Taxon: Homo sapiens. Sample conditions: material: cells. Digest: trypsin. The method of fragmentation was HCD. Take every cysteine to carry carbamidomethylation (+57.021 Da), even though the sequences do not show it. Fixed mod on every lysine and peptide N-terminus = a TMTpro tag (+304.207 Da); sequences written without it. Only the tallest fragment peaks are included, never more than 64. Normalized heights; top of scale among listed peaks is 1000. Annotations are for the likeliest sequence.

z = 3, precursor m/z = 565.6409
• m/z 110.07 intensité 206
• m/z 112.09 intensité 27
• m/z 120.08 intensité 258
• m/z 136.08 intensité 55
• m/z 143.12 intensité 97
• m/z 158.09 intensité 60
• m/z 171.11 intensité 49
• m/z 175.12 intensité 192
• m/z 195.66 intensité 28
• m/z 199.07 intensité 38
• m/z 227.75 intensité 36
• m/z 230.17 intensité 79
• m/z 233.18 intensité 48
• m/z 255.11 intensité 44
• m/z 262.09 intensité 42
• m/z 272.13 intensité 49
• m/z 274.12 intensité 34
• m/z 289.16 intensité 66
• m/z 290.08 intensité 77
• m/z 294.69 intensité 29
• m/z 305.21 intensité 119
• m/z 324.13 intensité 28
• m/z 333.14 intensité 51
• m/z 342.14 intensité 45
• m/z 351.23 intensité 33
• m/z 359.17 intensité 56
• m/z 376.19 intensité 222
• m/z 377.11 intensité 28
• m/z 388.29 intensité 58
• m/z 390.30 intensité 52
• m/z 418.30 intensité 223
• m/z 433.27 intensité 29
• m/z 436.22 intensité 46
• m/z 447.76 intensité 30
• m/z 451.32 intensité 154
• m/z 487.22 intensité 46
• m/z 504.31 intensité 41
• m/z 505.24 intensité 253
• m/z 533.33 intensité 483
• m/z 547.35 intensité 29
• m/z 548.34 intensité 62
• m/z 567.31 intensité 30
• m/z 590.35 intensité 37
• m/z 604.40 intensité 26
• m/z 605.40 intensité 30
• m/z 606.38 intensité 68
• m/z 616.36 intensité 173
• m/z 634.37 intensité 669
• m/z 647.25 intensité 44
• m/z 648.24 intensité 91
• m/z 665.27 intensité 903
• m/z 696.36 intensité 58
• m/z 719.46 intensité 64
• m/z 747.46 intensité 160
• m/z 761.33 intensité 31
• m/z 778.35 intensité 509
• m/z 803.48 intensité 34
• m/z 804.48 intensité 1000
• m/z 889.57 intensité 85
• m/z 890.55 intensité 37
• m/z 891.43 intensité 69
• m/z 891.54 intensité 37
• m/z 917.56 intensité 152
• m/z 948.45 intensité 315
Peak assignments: 175.12 [y1], 289.16 [y2], 376.19 [y3], 505.24 [y4], 665.27 [y5], 333.14 [y5^2], 778.35 [y6], 891.43 [y7], 948.45 [y8], 418.30 [b1], 533.33 [b2], 634.37 [b3], 747.46 [b4], 804.48 [b5], 917.56 [b6], 158.09 [y1-17], 272.13 [y2-17], 359.17 [y3-17], 487.22 [y4-18], 647.25 [y5-18], 648.24 [y5-17], 324.13 [y5-18^2], 761.33 [y6-17], 616.36 [b3-18], 390.30 [a1], 606.38 [a3], 719.46 [a4], 889.57 [a6], 143.12 [internal LG-28], 171.11 [internal LG], 262.09 [internal CE-28], 274.12 [internal LC], 290.08 [internal CE], 377.11 [internal CES], 112.09 [imm(R-17)], 305.21 [intact tag]
Ranked matches:
1. IDTLGLLCESNR (prob. 0.99)
Elemental formula: C65[13C]7H124N18[15N]2O24S | Backbone bonds with an ion: 11 of 11 | Taxon: Homo sapiens | Measured neutral mass: 1693.901 Da | Order taken from the database: none